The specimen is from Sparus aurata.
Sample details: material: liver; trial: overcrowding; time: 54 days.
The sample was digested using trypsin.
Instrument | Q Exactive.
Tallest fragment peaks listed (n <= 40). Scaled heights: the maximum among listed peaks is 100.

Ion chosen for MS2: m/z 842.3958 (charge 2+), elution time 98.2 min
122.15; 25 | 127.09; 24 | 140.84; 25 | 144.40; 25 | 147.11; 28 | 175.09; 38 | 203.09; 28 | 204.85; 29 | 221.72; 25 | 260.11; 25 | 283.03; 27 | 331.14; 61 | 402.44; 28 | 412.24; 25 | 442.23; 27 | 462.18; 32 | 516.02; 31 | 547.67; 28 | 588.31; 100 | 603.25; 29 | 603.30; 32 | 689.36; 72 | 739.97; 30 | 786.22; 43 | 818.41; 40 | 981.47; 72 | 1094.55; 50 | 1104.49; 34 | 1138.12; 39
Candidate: AMQMQLYETPTGWK
P(correct): 0.99
PTMs: none | Elemental formula: C75H114N18O22S2 | Monoisotopic mass: 1682.7796 Da | Mass error: -1.5 ppm | Explained intensity: 51% | Backbone bonds with an ion: 9 of 13 | From protein: Phosphoglucomutase 1 (efcab7, A0A671W646) | Neutral mass: 1682.777 Da
Identified fragments:
147.11  y1
175.09  a2
203.09  b2
260.11  internal-MQ
331.14  b3
462.18  b4
588.31  y5
689.36  y6
818.41  y7
981.47  y8
1094.55  y9